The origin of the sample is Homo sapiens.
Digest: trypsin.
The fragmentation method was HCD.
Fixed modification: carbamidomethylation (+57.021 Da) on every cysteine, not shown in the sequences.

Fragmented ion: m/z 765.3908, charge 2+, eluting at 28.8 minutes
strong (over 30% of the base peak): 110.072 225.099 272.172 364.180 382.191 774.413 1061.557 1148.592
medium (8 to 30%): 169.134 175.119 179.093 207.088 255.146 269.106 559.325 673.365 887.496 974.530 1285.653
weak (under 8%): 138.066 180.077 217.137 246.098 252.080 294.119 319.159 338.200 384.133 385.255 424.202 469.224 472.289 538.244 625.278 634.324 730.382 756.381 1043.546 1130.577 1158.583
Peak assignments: y1 at 175.119, y2 at 272.172, y3 at 385.255, y4 at 472.289, y5 at 559.325, y6 at 673.365, y7 at 774.413, y8 at 887.496, y9 at 974.530, y10 at 1061.557, y11 at 1148.592, y12 at 1285.653, b3 at 382.191, b4 at 469.224, y2-NH3 at 255.146, y10-H2O at 1043.546, y11-H2O at 1130.577, y12-H2O 2+ at 634.324, b3-H2O at 364.180, b5-H2O at 538.244, b6-H2O at 625.278, a2 at 217.137, HS-H2O internal at 207.088, HS internal at 225.099, MH internal at 269.106, imm(H) at 110.072
Best candidate: LMHSSSLTNSSIPR
Conf.: 99%
Modified residues: none
Chemical formula: C63H108N20O22S
Calculated mass: 1528.7668 Da
Mass error: +0.2 ppm
Source protein: 3',5'-cyclic-AMP phosphodiesterase 4D (PDE4D, Q08499)
Location: 370-383
Organism: Homo sapiens
Precursor neutral mass: 1528.767 Da
Residues the ladder does not order: L1-M2